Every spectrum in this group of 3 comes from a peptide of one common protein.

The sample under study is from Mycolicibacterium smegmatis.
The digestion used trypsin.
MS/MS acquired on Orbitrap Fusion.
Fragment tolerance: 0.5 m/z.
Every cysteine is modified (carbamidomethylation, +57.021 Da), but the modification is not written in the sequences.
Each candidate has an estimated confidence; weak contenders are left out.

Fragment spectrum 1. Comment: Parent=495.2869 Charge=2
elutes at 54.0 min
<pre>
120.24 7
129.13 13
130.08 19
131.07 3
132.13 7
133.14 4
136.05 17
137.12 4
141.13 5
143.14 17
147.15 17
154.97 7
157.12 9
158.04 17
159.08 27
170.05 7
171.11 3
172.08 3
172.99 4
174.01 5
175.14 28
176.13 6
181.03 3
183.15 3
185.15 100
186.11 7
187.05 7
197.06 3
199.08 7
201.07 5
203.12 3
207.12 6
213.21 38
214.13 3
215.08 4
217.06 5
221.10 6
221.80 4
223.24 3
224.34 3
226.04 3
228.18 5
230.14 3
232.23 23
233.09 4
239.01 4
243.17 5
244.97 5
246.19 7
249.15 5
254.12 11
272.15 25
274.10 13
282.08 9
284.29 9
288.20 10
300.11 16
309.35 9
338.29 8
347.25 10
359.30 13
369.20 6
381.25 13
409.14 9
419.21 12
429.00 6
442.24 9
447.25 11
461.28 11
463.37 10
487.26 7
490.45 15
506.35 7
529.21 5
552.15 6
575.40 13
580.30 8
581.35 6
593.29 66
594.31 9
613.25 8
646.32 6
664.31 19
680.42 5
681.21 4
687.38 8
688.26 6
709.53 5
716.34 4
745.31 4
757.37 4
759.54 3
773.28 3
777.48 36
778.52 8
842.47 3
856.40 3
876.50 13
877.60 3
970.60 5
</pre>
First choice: IVLAPDSFK 0.99
Assigned peaks:
m/z 185.15: a2
m/z 593.29: y5
m/z 213.21: b2
m/z 777.48: y7
m/z 664.31: y6
m/z 130.08: y1-NH3
m/z 147.15: y1
m/z 129.13: y1-H2O
m/z 876.50: y8
m/z 381.25: y3
m/z 594.31: y5 M+1
m/z 778.52: y7 M+1
m/z 120.24: imm. F
m/z 646.32: y6-H2O
m/z 877.60: y8 M+1

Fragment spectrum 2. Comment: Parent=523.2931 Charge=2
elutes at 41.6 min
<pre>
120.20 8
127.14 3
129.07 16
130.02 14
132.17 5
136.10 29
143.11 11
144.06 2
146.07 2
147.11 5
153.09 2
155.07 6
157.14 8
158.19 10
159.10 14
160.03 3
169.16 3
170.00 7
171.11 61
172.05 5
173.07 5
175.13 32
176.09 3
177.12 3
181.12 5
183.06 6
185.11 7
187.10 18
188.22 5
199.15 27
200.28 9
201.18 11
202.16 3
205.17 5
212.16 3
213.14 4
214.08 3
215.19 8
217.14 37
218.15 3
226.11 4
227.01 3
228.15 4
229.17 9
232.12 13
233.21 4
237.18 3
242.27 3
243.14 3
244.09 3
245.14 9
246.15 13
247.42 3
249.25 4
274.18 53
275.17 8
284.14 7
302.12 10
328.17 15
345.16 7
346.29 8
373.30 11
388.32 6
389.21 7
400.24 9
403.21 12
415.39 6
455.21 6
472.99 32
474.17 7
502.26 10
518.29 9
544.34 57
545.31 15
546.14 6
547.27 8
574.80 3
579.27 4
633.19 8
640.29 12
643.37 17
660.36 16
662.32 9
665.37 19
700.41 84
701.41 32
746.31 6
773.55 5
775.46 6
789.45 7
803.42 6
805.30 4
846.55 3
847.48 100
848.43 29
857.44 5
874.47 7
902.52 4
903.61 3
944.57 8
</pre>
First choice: TPFGVAQVAR 0.99
Assigned peaks:
m/z 847.48: y8
m/z 700.41: y7
m/z 171.11: a2
m/z 544.34: y5
m/z 472.99: y9 2+
m/z 175.13: y1
m/z 848.43: y8 M+1
m/z 199.15: b2
m/z 643.37: y6
m/z 545.31: y5 M+1
m/z 328.17: b3-H2O or y3-NH3
m/z 246.15: y2
m/z 403.21: b4
m/z 502.26: b5
m/z 158.19: y1-NH3
m/z 229.17: y2-NH3
m/z 157.14: y1-H2O
m/z 944.57: y9
m/z 346.29: b3
m/z 345.16: y3
m/z 181.12: b2-H2O
m/z 228.15: y2-H2O

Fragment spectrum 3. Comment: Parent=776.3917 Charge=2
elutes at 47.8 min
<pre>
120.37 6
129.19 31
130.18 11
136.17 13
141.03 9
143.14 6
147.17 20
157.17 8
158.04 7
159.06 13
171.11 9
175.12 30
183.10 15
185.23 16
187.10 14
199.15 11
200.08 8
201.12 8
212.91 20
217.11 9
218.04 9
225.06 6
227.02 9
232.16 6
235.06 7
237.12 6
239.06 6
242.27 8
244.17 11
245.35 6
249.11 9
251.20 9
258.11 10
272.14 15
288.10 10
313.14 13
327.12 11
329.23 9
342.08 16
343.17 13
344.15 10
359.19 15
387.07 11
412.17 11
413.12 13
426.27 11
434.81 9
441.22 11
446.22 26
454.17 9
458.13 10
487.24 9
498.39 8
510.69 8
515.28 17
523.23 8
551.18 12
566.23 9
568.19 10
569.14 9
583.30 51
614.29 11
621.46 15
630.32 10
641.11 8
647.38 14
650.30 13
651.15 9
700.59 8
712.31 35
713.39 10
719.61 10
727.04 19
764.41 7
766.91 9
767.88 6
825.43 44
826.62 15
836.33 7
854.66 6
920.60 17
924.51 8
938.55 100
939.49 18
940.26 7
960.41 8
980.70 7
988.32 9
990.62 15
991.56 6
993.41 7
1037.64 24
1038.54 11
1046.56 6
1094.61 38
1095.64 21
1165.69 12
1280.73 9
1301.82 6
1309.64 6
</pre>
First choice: VGDDAGVLLEHGVDR 0.99
Assigned peaks:
m/z 938.55: y8
m/z 583.30: y5
m/z 825.43: y7
m/z 1094.61: y10
m/z 712.31: y6
m/z 129.19: a2
m/z 175.12: y1
m/z 446.22: y4
m/z 1037.64: y9
m/z 1095.64: y10 M+1
m/z 727.04: y14 2+
m/z 939.49: y8 M+1
m/z 515.28: b6
m/z 826.62: y7 M+1
m/z 272.14: b3
m/z 359.19: a4
m/z 1165.69: y11
m/z 614.29: b7
m/z 244.17: a3
m/z 387.07: b4
m/z 1038.54: y9 M+1
m/z 458.13: b5
m/z 713.39: y6 M+1
m/z 1280.73: y12
m/z 487.24: a6
m/z 157.17: b2 or y1-H2O

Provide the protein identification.
Glycerate kinase (MSMEG_2528, A0QVC7).

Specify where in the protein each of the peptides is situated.
IVLAPDSFK (3-11), TPFGVAQVAR (304-313), VGDDAGVLLEHGVDR (326-340).

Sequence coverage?
Out of 374 residues, 34; that is 9%.